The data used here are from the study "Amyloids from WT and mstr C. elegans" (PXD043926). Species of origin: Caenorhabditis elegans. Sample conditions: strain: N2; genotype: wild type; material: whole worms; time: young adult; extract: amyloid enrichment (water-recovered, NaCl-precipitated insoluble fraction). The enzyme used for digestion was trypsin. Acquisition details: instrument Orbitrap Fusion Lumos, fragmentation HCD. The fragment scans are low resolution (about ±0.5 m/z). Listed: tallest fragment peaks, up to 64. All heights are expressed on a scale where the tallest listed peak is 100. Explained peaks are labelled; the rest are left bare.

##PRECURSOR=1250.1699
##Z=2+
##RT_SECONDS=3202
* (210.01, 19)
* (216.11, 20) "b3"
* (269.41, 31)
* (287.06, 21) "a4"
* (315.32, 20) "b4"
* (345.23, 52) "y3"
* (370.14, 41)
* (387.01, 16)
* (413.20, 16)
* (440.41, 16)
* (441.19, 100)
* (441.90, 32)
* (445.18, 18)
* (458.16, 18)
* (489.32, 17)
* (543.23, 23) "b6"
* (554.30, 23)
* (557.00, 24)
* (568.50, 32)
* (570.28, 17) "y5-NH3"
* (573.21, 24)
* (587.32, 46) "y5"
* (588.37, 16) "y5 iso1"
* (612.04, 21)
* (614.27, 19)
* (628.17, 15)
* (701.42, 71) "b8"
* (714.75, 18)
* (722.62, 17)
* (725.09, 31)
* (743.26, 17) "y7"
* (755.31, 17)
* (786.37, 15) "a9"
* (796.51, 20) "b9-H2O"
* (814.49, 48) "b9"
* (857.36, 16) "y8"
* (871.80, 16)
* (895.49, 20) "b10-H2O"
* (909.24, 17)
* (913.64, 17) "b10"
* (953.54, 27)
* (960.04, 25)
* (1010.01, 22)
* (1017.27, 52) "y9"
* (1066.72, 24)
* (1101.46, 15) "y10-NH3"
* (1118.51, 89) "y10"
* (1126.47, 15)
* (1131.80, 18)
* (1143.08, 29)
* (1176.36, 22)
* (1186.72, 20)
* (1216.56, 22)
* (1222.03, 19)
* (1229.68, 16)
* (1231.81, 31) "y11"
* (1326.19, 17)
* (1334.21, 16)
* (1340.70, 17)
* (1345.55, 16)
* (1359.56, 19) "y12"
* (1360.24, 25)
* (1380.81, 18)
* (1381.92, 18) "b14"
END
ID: ASGVIDSALVLNQLTC(cam)NGVLEGIR (near certain)
Mods: carbamidomethylation on C16; Chemical formula: C106H183N31O36S; Calculated monoisotopic mass: 2498.3163 Da; Precursor error: +3.6 ppm; Share of listed intensity explained: 41%; Taxon: Caenorhabditis elegans; Order not fixed by the main ion series: A1-G3, I5-D6, S7-A8, L11-N12, G18-V19, L20-E21, G22-R24